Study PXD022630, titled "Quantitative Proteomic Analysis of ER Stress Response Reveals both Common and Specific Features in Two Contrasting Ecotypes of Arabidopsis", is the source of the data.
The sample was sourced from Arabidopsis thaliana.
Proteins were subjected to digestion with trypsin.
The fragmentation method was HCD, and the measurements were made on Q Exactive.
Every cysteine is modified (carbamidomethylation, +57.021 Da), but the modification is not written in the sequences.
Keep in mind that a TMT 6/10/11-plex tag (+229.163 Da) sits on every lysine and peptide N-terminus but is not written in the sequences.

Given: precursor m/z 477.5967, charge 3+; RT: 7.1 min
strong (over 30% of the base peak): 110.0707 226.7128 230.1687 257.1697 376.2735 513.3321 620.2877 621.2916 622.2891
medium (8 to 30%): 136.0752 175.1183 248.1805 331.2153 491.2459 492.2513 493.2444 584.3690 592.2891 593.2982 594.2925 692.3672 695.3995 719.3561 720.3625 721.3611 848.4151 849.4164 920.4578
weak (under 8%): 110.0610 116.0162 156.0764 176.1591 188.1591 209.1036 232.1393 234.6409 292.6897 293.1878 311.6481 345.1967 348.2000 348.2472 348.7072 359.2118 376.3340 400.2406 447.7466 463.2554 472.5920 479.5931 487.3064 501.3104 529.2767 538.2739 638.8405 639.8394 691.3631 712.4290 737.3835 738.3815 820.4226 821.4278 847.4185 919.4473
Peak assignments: 376.2735: y1 +K, 513.3321: y2 +H, 257.1697: y2++, 584.3690: y3 +A, 292.6897: y3++, 712.4290: y4 +Q, 331.2153: b1 +T, 491.2459: b2 +C, 620.2877: b3 +E, 719.3561: b4 +V, 847.4185: b5 +Q, 695.3995: y4-NH3, 348.2000: y4-NH3++, 463.2554: a2, 592.2891: a3, 691.3631: a4, 209.1036: AH internal, 110.0707: imm H, 230.1687: intact tag
Proposed sequence: TCEVQAHK (99%)
Modifications: only the fixed ones | Formula: C55[13C]8H105N15[15N]2O18S | Calculated mass: 1429.7753 Da | Error: -4.9 ppm | Explained intensity: 49% | Neutral mass: 1429.768 Da